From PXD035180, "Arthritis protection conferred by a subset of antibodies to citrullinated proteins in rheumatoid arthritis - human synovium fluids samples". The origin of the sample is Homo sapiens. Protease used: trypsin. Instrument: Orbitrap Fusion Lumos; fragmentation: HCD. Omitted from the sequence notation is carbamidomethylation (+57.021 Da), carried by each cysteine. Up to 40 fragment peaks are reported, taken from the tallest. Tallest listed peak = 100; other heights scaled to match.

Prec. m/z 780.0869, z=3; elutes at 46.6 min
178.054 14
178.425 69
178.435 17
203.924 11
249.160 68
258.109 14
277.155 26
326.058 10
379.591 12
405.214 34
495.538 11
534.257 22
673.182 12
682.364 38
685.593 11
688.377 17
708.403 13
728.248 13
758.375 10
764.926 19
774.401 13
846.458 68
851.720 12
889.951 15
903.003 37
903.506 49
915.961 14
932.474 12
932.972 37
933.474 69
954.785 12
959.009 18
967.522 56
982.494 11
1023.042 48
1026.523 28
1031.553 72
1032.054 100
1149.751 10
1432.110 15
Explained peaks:
764.926 y13^2
846.458 y14^2
903.003 y15^2
967.522 y16^2
1031.553 y17^2
277.155 b2
405.214 b3
534.257 b4
1032.054 b17^2
1023.042 b17-H2O^2
249.160 a2
258.109 int. QE
903.506 y15^2 isotope
Best match: YLQEIYNSNNQKIVNLKEK (90%)
Formula: C104H168N28O33 | Monoisotopic mass: 2337.2329 Da | Precursor error: +2.6 ppm | Matched intensity: 54% | Backbone bonds with an ion: 6 of 18 | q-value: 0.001 | Species: Homo sapiens | Measured neutral mass: 2337.239 Da | Residues the ladder does not order: Y1-L2, N7-K17, E18-K19